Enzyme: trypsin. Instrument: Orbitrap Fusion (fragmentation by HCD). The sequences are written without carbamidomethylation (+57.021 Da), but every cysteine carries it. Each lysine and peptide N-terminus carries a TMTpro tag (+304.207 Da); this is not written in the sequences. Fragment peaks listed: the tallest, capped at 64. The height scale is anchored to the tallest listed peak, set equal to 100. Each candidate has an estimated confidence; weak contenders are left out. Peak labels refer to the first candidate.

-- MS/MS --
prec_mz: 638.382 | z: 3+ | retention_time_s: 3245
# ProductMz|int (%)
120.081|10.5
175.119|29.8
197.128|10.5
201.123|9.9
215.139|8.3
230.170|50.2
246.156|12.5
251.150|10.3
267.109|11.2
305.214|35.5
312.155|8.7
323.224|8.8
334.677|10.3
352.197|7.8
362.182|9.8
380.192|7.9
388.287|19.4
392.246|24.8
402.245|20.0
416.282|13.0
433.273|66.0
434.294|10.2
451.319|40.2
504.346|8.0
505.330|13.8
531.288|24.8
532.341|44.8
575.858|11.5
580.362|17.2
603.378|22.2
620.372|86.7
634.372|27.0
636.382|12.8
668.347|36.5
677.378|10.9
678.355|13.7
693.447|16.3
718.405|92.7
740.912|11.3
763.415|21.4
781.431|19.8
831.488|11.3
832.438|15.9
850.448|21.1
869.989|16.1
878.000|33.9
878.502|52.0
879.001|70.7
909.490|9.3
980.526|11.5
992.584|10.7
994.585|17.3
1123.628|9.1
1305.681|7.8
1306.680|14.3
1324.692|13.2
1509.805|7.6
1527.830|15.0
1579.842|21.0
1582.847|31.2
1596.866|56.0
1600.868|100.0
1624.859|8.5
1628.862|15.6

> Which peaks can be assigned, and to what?
  451.32 y1 +K
  580.36 y2 +E
  693.45 y3 +L
  532.34 y6^2 +ITR
  575.86 y7^2 +S
  392.25 b1 +S
  505.33 b2 +L
  634.37 b3 +E
  763.42 b4 +E
  850.45 b5 +S
  434.29 y1-NH3
  832.44 b5-H2O
  305.21 tag ion

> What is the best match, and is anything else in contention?
- SLEESITRLEK | strong

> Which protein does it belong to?
Paralemmin-1 (Palm, Q920Q0), residues 83 to 93.

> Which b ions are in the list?
b1, b2, b3, b4 and b5.

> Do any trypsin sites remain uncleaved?
1 missed: after R8.

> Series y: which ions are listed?
y1, y2, y3, y6 and y7.